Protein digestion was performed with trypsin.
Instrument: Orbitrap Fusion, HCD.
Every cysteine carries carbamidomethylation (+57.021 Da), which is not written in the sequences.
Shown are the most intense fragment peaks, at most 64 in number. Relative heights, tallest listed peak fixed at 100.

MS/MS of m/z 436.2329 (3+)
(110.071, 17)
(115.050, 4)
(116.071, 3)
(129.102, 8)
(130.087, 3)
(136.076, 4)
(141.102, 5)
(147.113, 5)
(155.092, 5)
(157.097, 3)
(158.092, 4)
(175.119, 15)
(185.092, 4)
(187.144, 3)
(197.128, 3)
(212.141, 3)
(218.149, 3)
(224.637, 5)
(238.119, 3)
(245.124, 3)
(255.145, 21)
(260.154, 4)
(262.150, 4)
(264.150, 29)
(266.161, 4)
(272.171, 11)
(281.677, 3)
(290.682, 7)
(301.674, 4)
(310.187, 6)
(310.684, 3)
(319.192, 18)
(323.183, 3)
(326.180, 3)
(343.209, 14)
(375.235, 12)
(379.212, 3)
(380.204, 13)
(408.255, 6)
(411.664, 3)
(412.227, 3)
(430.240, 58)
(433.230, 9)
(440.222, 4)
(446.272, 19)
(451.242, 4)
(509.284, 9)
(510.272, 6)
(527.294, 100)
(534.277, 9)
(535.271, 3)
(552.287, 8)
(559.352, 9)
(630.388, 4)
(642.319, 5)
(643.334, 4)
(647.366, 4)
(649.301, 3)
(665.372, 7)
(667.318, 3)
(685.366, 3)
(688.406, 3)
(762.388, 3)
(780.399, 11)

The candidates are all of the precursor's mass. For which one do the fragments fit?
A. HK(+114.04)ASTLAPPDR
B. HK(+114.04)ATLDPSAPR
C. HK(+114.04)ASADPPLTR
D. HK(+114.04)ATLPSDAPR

B

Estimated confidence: 99%
Matched peaks:
| m/z | ion |
|---|---|
| 527.294 | y5 |
| 430.240 | y4 |
| 264.150 | y5++ |
| 255.145 | y2-NH3 |
| 110.071 | immonium H |
| 175.119 | y1 |
| 343.209 | y3 |
| 380.204 | b2 |
| 272.171 | y2 |
| 780.399 | b6 |
| 509.284 | y5-H2O |
| 534.277 | b4-H2O |
| 433.230 | b3-H2O |
| 552.287 | b4 |
| 665.372 | b5 |
| 510.272 | y5-NH3 |
| 642.319 | y6 |
| 185.092 | internal-PS |
| 158.092 | y1-NH3 |
| 647.366 | b5-H2O |
| 451.242 | b3 |
| 762.388 | b6-H2O |
| 412.227 | y4-H2O |
| 326.180 | y3-NH3 |
| 157.097 | internal-PS-CO |